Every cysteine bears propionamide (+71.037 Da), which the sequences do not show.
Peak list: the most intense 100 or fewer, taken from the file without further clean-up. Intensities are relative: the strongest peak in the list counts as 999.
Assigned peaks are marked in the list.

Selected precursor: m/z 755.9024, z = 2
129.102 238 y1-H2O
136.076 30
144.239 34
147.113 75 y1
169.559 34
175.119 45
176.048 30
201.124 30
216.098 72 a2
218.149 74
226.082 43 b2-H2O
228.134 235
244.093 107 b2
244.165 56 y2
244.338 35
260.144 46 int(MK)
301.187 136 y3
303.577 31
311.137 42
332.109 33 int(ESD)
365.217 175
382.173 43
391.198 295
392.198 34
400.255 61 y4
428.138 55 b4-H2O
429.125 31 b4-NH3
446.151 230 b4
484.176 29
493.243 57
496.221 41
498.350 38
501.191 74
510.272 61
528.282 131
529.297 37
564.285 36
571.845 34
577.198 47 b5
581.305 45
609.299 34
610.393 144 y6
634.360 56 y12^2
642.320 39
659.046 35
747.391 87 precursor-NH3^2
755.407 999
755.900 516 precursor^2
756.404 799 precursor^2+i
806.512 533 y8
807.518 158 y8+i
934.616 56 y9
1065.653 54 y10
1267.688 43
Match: NESDMKPVPIVGPK
Match confidence: firm, 99%
Modifications: none; Precursor mass error: +2.7 ppm; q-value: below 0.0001; Protein's organism: Bos taurus; Measured neutral mass: 1509.790 Da

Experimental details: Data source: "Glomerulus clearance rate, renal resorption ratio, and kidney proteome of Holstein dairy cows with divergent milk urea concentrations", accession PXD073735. The origin of the sample is Bos taurus. Sample conditions: strain: German Holstein; material: kidney cortex and medulla; medium: total mixed ration, 15% crude protein. enzyme=trypsin. Recorded on Q Exactive HF.